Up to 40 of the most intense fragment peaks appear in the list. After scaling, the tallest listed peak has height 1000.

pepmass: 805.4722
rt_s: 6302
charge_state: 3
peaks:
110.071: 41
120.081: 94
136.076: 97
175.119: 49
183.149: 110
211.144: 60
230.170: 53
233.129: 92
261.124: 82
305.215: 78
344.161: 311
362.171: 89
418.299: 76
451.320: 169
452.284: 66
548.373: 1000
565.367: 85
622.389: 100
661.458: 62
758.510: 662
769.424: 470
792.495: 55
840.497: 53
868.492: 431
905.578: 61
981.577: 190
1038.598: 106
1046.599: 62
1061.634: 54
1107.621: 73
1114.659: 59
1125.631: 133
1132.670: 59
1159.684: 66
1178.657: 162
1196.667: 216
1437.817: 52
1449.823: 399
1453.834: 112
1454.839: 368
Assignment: (tmtpro)-LFGM(ox)VLGSAPYTVPLPK(tmtpro) - almost certain
Formula: C102[13C]14H186N20[15N]4O28S | Calculated monoisotopic mass: 2413.3940 Da | Explained intensity: 78% | Cleavages seen: 13 of 16 | Source protein: MICOS complex subunit Mic60 (Immt, Q3KR86) | Residues: 85-101 | Species: Rattus norvegicus | Residues whose order the peaks leave open: P10-V13
Marked peaks: 120.081 Imm-F | 136.076 Imm-Y | 183.149 int PL-CO | 211.144 int PL | 233.129 int PY-CO | 261.124 int PY | 305.215 cleaved tag | 344.161 int PYT-H2O | 362.171 int PYT | 418.299 b1 | 451.320 y1 | 548.373 y2 | 565.367 b2 | 622.389 b3 | 661.458 y3 | 758.510 y4 | 769.424 b4 | 840.497 a5 | 868.492 b5 | 981.577 b6 | 1038.598 b7 | 1061.634 b8-CH4SO | 1107.621 b8-H2O | 1125.631 b8 | 1132.670 b9-CH4SO | 1178.657 b9-H2O | 1196.667 b9

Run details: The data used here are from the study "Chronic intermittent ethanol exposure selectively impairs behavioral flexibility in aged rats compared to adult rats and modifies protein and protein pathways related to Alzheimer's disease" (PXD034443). Taxon: Rattus norvegicus. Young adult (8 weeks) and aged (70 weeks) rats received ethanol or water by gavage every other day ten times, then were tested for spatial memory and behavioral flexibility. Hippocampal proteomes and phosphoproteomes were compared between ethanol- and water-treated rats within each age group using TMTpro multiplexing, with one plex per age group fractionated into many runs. Sample details: material: hippocampus; time: young adult (8 weeks old at start); tmt mix: ethanol gavage and water gavage rats; fraction: 9. The protease used was trypsin. Data acquired on Q Exactive HF.